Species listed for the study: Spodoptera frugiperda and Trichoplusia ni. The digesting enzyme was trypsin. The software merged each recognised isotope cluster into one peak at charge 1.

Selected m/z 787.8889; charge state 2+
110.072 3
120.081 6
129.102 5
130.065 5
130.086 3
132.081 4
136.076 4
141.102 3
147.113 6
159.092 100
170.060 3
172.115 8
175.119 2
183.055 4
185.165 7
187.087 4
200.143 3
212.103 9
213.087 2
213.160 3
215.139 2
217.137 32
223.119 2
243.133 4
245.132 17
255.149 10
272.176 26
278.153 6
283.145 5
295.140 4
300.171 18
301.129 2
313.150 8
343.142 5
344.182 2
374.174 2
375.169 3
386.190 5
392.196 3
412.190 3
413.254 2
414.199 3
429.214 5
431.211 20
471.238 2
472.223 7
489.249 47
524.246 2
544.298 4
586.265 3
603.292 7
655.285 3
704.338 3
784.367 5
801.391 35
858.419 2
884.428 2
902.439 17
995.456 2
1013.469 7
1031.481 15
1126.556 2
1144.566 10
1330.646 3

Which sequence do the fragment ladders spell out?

At charge 2+, a precursor m/z of 787.8889 gives a neutral mass of 1573.763 Da.

y-ion ladder, read starting at the C-terminus, from H2O plus a proton (19.018):
y1 147.113: +128.095 = K
y2 278.153: +131.040 = M
y3 392.196: +114.043 = N
y4 489.249: +97.053 = P
y5 603.292: +114.043 = N
y6 704.338: +101.046 = T
y7 801.391: +97.053 = P
y8 902.439: +101.048 = T
y9 1031.481: +129.042 = E
y10 1144.566: +113.085 = L/I
y11 1330.646: +186.080 = W
Final y -> MH+: 244.12 = a mass that would fit F + P, or L/I + M

b ladder as read from the N-terminus, with a proton (1.007) as the base:
b2 245.132: +244.125 = a mass that would fit F + P, or L/I + M
b3 431.211: +186.079 = W
b4 544.298: +113.087 = L/I

Combined: (244.125 Da)WLETPTNPNMK. These steps give only the mass of each gap. L stands for leucine or isoleucine, which have the same mass.

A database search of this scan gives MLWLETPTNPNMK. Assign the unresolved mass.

244.125 Da is ML, whose residues add up to 244.125.
Calculated mass 1573.763 Da; observed 1573.763 Da.

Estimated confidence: 99%
Peak identities: 129.102 y1-H2O; 130.086 y1-NH3; 147.113 y1; 159.092 imm. W; 212.103 internal NP; 215.139 internal LE-CO; 217.137 a2; 243.133 internal LE; 245.132 b2; 272.176 internal LW-CO; 278.153 y2; 295.140 internal PTN-H2O; 300.171 internal LW; 313.150 internal PTN; 343.142 internal PNM; 344.182 internal LET; 375.169 y3-NH3; 392.196 y3; 413.254 internal LWL; 414.199 internal TPTN; 429.214 internal WLE; 431.211 b3; 471.238 y4-H2O; 472.223 y4-NH3; 489.249 y4; 524.246 internal PTNPN; 544.298 b4; 586.265 y5-NH3; 603.292 y5; 655.285 internal PTNPNM; 704.338 y6; 784.367 y7-NH3; 801.391 y7; 884.428 y8-H2O; 902.439 y8; 1013.469 y9-H2O; 1031.481 y9; 1126.556 y10-H2O; 1144.566 y10; 1330.646 y11